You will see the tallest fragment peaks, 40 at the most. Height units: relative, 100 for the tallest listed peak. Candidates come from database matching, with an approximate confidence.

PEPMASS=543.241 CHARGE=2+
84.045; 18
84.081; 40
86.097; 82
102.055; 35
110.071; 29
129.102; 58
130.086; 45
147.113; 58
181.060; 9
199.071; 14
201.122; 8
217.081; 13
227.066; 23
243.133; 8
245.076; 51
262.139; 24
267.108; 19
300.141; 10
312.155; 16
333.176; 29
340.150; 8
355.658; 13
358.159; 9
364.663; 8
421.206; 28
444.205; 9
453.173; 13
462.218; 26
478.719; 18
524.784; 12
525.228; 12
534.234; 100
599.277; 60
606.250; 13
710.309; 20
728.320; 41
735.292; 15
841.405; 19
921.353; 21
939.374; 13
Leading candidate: EDIQ(deam)HEADK, 99%
Modified residues: deamidation on Q4 | Chemical formula: C44H68N12O20 | Calculated mass: 1084.4673 Da
Fragment annotation: immonium E-H2O 84.045 | immonium K-NH3 84.081 | immonium L/I 86.097 | a(1) 102.055 | immonium H 110.071 | y(1)-H2O 129.102 | y(1)-NH3 130.086 | y(1) 147.113 | a(2) 217.081 | b(2)-H2O 227.066 | int IQ(deam) 243.133 | b(2) 245.076 | y(2) 262.139 | int Q(deam)H 267.108 | y(5)++ 300.141 | y(3) 333.176 | b(3)-H2O 340.150 | y(6)-H2O++ 355.658 | b(3) 358.159 | y(6)++ 364.663 | y(7)++ 421.206 | y(4)-H2O 444.205 | int HEAD 453.173 | y(4) 462.218 | y(8)++ 478.719 | precursor-H2O++ 534.234 | y(5) 599.277 | b(5)-H2O 606.250 | y(6)-H2O 710.309 | y(6) 728.320 | b(6)-H2O 735.292 | y(7) 841.405 | b(8)-H2O 921.353 | b(8) 939.374

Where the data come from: Sample species: Arabidopsis thaliana. Experimental condition: material: seedling nuclei; time: 10 days old; genotype: DEK3 T313A-GFP (phospho-null); treatment: GFP immunoprecipitation; extract: anti-GFP pull-down of cross-linked nuclear extract. The protease here was trypsin. For these measurements the instrument was Q Exactive and fragmentation was done by HCD.